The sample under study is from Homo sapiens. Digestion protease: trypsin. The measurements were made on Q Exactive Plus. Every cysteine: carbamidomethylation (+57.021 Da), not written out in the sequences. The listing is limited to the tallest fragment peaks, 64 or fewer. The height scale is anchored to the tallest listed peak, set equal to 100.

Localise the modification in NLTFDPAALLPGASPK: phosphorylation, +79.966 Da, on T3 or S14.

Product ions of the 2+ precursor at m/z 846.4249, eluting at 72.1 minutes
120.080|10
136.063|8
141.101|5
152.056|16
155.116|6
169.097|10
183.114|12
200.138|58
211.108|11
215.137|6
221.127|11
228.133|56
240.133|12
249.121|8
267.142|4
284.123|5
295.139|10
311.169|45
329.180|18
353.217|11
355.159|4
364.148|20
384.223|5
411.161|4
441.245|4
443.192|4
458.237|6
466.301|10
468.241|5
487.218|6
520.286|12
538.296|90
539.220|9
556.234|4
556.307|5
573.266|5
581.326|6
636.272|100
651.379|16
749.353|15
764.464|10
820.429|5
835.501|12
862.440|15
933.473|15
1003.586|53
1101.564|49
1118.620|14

On the basis of b3 at 329.180, y6 at 636.272 and y11 at 1101.564, the site that fits is S14, not T3. The answer is S14, corresponding to NLTFDPAALLPGAS(ph)PK.

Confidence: 99%
Assignments: imm. F = 120.08 | int(PA-28) = 141.10 | int(PA) = 169.10 | a2 = 200.14 | b2-17 = 211.11 | int(LT) = 215.14 | int(TF-28) = 221.13 | b2 = 228.13 | int(PAA) = 240.13 | int(TF) = 249.12 | int(DPA) = 284.12 | b3-18 = 311.17 | b3 = 329.18 | int(PAAL) = 353.22 | int(DPAA) = 355.16 | int(TFD) = 364.15 | y4-98 = 384.22 | y3 = 411.16 | y5-98 = 441.25 | b4-18 = 458.24 | int(PAALL) = 466.30 | y6-98 = 538.30 | y5 = 539.22 | b5-18 = 573.27 | y6 = 636.27 | y7-98 = 651.38 | y7 = 749.35 | y8-98 = 764.46 | y9-98 = 835.50 | y8 = 862.44 | y9 = 933.47 | y11-98 = 1003.59 | y11 = 1101.56 | y12-98 = 1118.62